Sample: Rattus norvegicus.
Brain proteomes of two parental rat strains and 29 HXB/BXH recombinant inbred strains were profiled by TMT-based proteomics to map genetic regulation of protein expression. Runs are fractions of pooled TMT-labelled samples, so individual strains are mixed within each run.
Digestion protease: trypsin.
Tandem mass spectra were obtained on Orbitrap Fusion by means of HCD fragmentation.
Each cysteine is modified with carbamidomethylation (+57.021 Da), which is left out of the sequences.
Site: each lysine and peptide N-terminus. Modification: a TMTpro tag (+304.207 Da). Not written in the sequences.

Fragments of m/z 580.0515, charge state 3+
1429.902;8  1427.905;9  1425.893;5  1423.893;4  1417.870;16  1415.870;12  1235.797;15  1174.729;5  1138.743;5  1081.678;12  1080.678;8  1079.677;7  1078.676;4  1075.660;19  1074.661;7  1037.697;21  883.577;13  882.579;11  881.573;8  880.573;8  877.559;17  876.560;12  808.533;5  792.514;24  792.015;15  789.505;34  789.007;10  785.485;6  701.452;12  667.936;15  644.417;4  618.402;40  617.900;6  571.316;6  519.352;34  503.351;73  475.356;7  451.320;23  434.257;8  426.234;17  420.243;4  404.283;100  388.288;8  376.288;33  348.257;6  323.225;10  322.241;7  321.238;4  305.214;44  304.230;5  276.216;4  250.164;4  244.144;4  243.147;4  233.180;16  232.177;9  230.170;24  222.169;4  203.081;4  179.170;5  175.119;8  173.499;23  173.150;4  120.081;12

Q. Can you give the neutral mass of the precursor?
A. 1737.133 Da, calculated as (m/z − 1.00728) × 3.

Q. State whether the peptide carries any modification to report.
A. None.

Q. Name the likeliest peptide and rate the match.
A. VVPTPGKK (0.99)

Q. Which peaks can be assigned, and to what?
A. y1 (451.32), y4 (1037.70), y4²⁺ (519.35), y5 (1138.74), y6 (1235.80), y6²⁺ (618.40), y7²⁺ (667.94), b1 (404.28), b2 (503.35), b4 (701.45), b7²⁺ (644.42), a1 (376.29), a2 (475.36), internal PTPGK (785.49), intact tag (305.21)

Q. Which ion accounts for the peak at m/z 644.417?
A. The peak at m/z 644.417 comes from b7²⁺, that is, the first 7 residues (VVPTPGK), charge 2+.

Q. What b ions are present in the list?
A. b1, b2, b4 and b7.

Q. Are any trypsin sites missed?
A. Count: 1. Location: after K7.